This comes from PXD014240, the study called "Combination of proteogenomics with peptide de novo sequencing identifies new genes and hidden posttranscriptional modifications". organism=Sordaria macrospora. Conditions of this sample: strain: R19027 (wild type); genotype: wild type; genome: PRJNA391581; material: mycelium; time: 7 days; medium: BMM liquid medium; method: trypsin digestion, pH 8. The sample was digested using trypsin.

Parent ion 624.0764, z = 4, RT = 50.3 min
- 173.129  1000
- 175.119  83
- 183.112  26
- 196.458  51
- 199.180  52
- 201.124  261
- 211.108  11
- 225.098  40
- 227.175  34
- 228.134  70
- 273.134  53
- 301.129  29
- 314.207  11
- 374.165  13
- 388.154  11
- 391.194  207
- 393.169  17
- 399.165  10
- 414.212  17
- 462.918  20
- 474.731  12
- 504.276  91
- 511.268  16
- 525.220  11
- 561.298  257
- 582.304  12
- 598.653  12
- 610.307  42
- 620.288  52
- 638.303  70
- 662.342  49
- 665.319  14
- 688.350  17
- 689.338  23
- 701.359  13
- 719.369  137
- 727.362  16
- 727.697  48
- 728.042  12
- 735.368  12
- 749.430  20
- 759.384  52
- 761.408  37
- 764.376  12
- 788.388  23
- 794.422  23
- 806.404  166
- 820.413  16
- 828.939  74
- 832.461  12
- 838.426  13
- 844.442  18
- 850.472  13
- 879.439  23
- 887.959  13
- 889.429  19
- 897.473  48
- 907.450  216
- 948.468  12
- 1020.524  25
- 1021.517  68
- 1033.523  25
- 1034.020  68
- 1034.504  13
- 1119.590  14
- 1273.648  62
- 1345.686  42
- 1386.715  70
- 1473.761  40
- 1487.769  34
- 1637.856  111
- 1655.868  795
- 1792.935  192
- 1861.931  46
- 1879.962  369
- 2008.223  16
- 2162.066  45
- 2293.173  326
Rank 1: SLLNWSHPGRPEVITSGTGISER
Conf.: near certain
Modifications: none
Chemical formula: C108H173N33O35
Calculated mass: 2492.2772 Da
Precursor mass error: -0.3 ppm
Bond coverage: 17 of 22
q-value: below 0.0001
Source protein: SEC7 domain-containing protein (SMACR_09048, A0A8S8ZE57)
Species: Sordaria macrospora
Measured neutral mass: 2492.276 Da
Order taken from the database: S1-L2, P8-R10, P11-E12, S21-E22
Peaks accounted for:
175.119	y1 +R
391.194	y3 +SE
504.276	y4 +I
561.298	y5 +G
662.342	y6 +T
719.369	y7 +G
806.404	y8 +S
907.450	y9 +T
1020.524	y10 +I
1119.590	y11 +V
1345.686	y13 +PE
1655.868	y16 +PGR
1792.935	y17 +H
1879.962	y18 +S
1033.523	y19^2+ +W
727.362	y20^3+ +N
2293.173	y21 +L
201.124	b2 +SL
314.207	b3 +L
701.359	b6 +NWS
838.426	b7 +H
1473.761	b13
844.442	b15^2+ +IT
887.959	b16^2+ +S
374.165	y3-NH3
788.388	y8-H2O
889.429	y9-H2O
1637.856	y16-H2O
1861.931	y18-H2O
2162.066	y20-H2O
183.112	b2-H2O
820.413	b7-H2O
879.439	b16-NH3^2+
173.129	a2
199.180	int LL-CO
225.098	int SH
227.175	int LL
228.134	int LN
273.134	int NW-CO
301.129	int NW
414.212	int LNW
525.220	int NWSH